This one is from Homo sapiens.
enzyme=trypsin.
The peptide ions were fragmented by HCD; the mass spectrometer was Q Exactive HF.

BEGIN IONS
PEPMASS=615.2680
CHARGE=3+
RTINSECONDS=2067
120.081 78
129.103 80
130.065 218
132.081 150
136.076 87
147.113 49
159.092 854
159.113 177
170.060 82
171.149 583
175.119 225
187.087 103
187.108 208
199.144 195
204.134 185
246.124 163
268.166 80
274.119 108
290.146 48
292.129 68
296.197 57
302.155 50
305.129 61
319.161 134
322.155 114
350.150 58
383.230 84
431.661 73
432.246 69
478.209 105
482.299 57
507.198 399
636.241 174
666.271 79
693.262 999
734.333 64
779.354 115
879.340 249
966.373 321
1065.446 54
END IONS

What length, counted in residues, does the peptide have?
Length: 15 residues.

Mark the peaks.
175.119 = y1 +R, 290.146 = y2 +D, 507.198 = y4 +GC(+57.02), 636.241 = y5 +E, 693.262 = y6 +G, 879.340 = y7 +W, 966.373 = y8 +S, 1065.446 = y9 +V, 350.150 = b2 +WY, 478.209 = b3 +Q, 666.271 = b5 +MG, 779.354 = b6 +I, 431.661 = y7-17^2+, 322.155 = a2, 159.113 = internal VS-28, 187.108 = internal VS, 246.124 = internal SW-28, 274.119 = internal SW, 292.129 = internal YQ, 302.155 = internal MGI, 136.076 = imm Y, 159.092 = imm W

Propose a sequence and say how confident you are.
WYQMGIVSWGEGC(+57.02)DR [99%]

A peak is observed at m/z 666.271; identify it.
The identity of the m/z 666.271 peak is b5: the first 5 residues (WYQMG), charge 1+.

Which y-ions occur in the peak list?
y1, y2, y4, y5, y6, y7, y8 and y9.

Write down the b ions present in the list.
b2, b3, b5 and b6.

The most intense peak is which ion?
m/z 693.262 is labelled y6, which refers to the last 6 residues (GEGCDR), charge 1+.